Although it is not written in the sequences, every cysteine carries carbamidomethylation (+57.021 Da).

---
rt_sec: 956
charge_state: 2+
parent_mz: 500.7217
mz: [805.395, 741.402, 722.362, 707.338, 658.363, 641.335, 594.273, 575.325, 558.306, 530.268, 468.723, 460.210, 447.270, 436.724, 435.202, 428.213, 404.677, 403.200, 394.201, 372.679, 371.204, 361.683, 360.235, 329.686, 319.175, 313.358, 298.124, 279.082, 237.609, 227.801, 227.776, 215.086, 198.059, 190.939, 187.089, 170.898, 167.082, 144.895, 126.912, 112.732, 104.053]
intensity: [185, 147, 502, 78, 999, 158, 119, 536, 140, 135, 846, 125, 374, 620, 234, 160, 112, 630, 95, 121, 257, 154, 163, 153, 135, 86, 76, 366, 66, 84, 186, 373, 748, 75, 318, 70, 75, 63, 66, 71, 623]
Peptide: MM(ox)M(ox)QSGRK, probability 0.95
Mods: oxidation on M2 and oxidation on M3
Precursor error: -1.1 ppm
Explained intensity: 58%
Backbone bonds with an ion: 5 of 7
Explained peaks:
* 658.363 = y6-CH4SO
* 468.723 = p-CH4SO(2+)
* 403.200 = y7-CH4SO(2+)
* 104.053 = immonium M
* 575.325 = y5
* 722.362 = y6
* 447.270 = y4
* 215.086 = b2-CH4SO
* 279.082 = b2
* 435.202 = y7(2+)
* 805.395 = y7-CH4SO
* 360.235 = y3
* 361.683 = y6(2+)
* 329.686 = y6-CH4SO(2+)

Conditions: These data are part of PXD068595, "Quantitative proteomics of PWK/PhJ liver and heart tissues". Sample source (organism): Mus musculus. Tissue powder lysed in guanidine hydrochloride, reduced, alkylated, trypsin digested, SPE desalted; nanoLC on 50 cm C18 column, Orbitrap Exploris 480, BoxCar DDA acquisition for individual samples; high-pH fractionated pooled library acquired by DDA. Sample conditions: strain: PWK/PhJ; material: heart. Peptides were generated by digestion with trypsin. Instrument: Orbitrap Exploris 480; fragmentation: HCD.